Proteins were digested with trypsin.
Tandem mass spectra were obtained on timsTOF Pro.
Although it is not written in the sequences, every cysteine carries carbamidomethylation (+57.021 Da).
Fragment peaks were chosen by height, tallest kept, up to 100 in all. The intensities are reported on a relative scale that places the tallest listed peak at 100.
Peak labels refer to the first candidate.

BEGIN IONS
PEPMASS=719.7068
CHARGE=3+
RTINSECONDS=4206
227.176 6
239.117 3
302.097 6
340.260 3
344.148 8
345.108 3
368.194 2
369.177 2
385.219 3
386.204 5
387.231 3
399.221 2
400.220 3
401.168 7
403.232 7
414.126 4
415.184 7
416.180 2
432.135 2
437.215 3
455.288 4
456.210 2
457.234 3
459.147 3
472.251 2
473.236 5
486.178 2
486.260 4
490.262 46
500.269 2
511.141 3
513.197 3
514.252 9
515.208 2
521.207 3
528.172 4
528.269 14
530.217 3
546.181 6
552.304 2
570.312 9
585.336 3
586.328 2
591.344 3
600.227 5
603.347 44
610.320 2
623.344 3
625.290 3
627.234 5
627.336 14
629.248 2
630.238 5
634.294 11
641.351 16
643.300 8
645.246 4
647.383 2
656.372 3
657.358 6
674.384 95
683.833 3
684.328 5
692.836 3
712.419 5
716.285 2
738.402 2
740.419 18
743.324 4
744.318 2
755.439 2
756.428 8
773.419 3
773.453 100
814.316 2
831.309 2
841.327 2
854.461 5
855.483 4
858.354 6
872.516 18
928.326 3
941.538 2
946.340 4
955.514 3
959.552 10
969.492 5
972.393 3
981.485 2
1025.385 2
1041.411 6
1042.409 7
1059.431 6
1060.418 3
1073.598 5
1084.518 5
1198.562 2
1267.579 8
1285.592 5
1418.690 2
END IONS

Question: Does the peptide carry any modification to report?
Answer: No, none.

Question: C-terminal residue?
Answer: Lysine (K).

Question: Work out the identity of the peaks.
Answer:
- 403.232: y3 +QQK
- 490.262: y4 +S
- 603.347: y5 +L
- 674.384: y6 +A
- 773.453: y7 +V
- 387.231: y7 2+
- 872.516: y8 +V
- 959.552: y9 +S
- 1073.598: y10 +N
- 227.176: b2 +LI
- 340.260: b3 +I
- 455.288: b4 +D
- 570.312: b5 +D
- 641.351: b6 +A
- 740.419: b7 +V
- 854.461: b8 +N
- 969.492: b9 +D
- 1084.518: b10 +D
- 1198.562: b11 +N
- 1285.592: b12 +S
- 385.219: y3-H2O
- 386.204: y3-NH3
- 472.251: y4-H2O
- 473.236: y4-NH3
- 585.336: y5-H2O
- 656.372: y6-H2O
- 657.358: y6-NH3
- 755.439: y7-H2O
- 756.428: y7-NH3
- 941.538: y9-H2O
- 552.304: b5-H2O
- 623.344: b6-H2O
- 1267.579: b12-H2O
- 302.097: internal-DDA
- 344.148: internal-IDD
- 345.108: internal-NDD
- 400.220: internal-NSVV
- 401.168: internal-DDAV
- 415.184: internal-IDDA
- 416.180: internal-DNSV
- 432.135: internal-DDNS
- 459.147: internal-NDDN

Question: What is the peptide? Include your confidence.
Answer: LIIDDAVNDDNSVVALSQQK
Match probability: 99%

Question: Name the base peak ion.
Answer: The signal at m/z 773.453 is annotated y7: the last 7 residues (VALSQQK), charge 1+.

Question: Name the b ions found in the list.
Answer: b2, b3, b4, b5, b6, b7, b8, b9, b10, b11 and b12.